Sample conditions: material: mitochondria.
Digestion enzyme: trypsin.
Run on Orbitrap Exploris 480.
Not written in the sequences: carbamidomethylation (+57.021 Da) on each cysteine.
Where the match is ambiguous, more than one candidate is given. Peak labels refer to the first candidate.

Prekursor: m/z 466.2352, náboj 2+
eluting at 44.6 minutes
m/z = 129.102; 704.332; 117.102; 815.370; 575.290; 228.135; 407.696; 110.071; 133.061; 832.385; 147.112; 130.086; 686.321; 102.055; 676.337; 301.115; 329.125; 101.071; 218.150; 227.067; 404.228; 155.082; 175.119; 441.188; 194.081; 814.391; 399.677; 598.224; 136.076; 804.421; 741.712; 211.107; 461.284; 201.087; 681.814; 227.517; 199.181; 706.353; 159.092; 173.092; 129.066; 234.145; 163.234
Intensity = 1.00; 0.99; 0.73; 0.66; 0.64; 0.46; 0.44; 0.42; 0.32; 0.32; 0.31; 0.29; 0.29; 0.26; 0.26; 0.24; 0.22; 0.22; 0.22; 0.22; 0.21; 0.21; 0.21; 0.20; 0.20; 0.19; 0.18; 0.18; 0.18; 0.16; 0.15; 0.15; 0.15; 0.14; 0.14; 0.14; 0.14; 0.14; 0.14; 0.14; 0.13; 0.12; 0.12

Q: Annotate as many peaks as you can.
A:
129.102,y1-H2O
704.332,y6
815.370,y7-NH3
575.290,y5
228.135,b2
407.696,y7-H2O^2+
832.385,y7
147.112,y1
130.086,y1-NH3
686.321,y6-H2O
102.055,E immonium
301.115,internal EGN
101.071,Q immonium
218.150,y2
404.228,y3
814.391,y7-H2O
211.107,b2-NH3
159.092,W immonium

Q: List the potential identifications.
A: VQEGNWAK (very high, 99%)

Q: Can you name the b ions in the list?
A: b2.

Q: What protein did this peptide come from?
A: Mitochondrial inner membrane m-AAA protease component YTA12 (YTA12, P40341), residues 286 to 293.

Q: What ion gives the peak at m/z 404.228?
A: m/z 404.228: y3, the last 3 residues (WAK), charge 1+.